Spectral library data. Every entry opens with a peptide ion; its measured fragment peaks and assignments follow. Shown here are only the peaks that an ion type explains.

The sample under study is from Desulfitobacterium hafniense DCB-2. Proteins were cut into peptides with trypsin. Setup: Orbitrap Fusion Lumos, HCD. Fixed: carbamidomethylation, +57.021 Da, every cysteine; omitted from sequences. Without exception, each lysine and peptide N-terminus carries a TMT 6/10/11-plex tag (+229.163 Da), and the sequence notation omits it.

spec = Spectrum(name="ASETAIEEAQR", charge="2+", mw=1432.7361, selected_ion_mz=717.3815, mz_values=[158.094,175.120,200.105,230.172,273.215,286.153,301.210,357.191,374.218,388.243,489.291,503.261,517.287,618.335,632.305,661.378,671.362,689.373,708.376,745.390,802.457,816.427,903.506,917.475,931.501,1032.549,1046.519,1060.544,1131.581,1133.552], intensity_values=[11,50,9,59,20,17,27,9,40,14,12,32,28,36,9,13,9,100,11,11,50,16,7,30,49,7,12,40,16,46], ann=["y1-NH3","y1","int. AQ","cleaved tag","a1","y2-NH3","b1","y3-NH3","y3","b2","a3","y4","b3","b4","y5","a5","b5-H2O","b5","p-H2O 2+","y6","b6","y7","a7","y8","b7","a8","y9","b8","b9","y10"])
Match confidence: almost certain, 99%